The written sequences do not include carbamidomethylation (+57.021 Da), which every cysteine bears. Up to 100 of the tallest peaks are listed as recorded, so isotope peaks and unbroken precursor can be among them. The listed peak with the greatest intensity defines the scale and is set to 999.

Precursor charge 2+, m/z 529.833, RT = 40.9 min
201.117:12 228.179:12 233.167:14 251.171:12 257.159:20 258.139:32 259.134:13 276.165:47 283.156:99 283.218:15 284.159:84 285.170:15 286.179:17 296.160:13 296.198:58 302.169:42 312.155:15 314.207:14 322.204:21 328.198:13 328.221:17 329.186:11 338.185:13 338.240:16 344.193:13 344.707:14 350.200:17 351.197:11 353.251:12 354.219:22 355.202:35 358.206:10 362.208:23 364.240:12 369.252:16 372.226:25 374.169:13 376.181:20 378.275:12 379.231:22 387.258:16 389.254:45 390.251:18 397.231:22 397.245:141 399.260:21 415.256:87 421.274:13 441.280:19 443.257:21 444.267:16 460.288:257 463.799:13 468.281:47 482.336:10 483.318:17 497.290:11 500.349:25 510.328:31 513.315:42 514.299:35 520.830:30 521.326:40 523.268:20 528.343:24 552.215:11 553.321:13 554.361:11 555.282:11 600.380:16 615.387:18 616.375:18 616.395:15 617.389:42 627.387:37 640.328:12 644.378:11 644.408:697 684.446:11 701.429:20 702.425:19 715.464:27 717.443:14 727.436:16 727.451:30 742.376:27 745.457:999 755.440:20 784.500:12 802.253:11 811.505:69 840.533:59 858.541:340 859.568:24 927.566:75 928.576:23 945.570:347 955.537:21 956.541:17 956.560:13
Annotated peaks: y2 = 276.165; y3 = 389.254; y4 = 460.288; y6 = 644.408; y7 = 745.457; y8 = 858.541; y9 = 945.570; b3 = 314.207; b4 = 415.256; y3-NH3 = 372.226; y4-NH3 = 443.257; y5-H2O = 513.315; y5-NH3 = 514.299; y5-H2O^2 = 257.159; y6-NH3 = 627.387; y7-H2O = 727.451; y8-H2O = 840.533; y9-H2O = 927.566; b3-H2O = 296.198; b4-H2O = 397.245; b5-H2O = 510.328; a4 = 387.258; p-H2O^2 = 520.830; p-NH3^2 = 521.326; internal-SLT-H2O = 284.159; internal-TLA = 286.179; internal-SLT = 302.169; internal-LTL = 328.221; internal-LAAL = 369.252; internal-LTLA = 399.260; y9-H2O isotope = 928.576
Assignment: LSLTLAALTR (confident)
PTMs: none
Molecular formula: C47H87N13O14
Monoisotopic mass: 1057.6495 Da
Share of listed intensity explained: 74%
Backbone bonds with an ion: 7 of 9
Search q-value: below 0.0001
Species: Caulobacter vibrioides

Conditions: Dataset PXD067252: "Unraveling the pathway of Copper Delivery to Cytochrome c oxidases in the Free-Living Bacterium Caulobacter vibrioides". The sample is from Caulobacter vibrioides NA1000. Experimental condition: strain: NA1000; material: whole cells. The digestion used trypsin. Analysis was carried out on timsTOF Pro.